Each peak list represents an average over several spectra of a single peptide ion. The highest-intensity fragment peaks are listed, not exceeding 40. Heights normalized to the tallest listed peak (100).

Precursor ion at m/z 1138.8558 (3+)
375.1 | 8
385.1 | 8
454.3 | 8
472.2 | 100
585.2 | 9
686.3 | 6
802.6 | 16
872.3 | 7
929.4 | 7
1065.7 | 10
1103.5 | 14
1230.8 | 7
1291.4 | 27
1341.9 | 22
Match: AEEESGETGPM(+15.99)VN(+0.98)EEDIQHIVSSWTGIPVEK
Confidence: unlikely, 35%
Competing matches: AEEESGETGPM(+15.99)VNEEDIQ(+0.98)HIVSSWTGIPVEK [unlikely, 25%]
Positional isomers that this scan does not fully resolve.
Assignments, assuming the first:
375.1 → y3
472.2 → y4
929.4 → y8
1103.5 → y10
1291.4 → y23^2
1341.9 → y24^2
454.3 → y4-H2O
872.3 → b9-H2O
585.2 → b6-H2O or y5

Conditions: Species sampled: Zea mays. Precursors were fragmented using HCD. Fragment masses are of low resolution, good to about 0.5 m/z.